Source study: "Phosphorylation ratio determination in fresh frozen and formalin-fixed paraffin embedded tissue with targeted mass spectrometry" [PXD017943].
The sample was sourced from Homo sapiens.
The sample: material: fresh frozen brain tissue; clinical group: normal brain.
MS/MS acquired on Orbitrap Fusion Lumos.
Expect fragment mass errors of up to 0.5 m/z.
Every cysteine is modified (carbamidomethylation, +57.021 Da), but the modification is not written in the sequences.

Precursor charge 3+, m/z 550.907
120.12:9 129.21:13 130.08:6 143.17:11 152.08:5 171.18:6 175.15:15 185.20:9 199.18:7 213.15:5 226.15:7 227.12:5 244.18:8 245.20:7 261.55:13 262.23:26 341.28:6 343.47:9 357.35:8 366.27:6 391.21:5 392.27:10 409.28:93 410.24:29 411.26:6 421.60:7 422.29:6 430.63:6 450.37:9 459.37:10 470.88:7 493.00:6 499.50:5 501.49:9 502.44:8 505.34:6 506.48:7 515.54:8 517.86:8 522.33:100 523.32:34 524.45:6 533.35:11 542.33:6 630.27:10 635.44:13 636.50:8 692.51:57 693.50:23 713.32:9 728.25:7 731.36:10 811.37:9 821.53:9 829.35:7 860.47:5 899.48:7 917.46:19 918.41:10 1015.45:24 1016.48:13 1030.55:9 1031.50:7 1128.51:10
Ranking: {"SSSFLIHGRQS(+79.97)GS(+79.97)K": "medium"}
Fragment assignments:
| m/z | ion |
|---|---|
| 120.12 | immonium F |
| 129.21 | y(1)-H2O |
| 175.15 | b(2) |
| 244.18 | b(3)-H2O |
| 262.23 | b(3) |
| 409.28 | b(4) |
| 410.24 | b(4) isotope |
| 522.33 | b(5) |
| 523.32 | b(5) isotope |
| 635.44 | b(6) |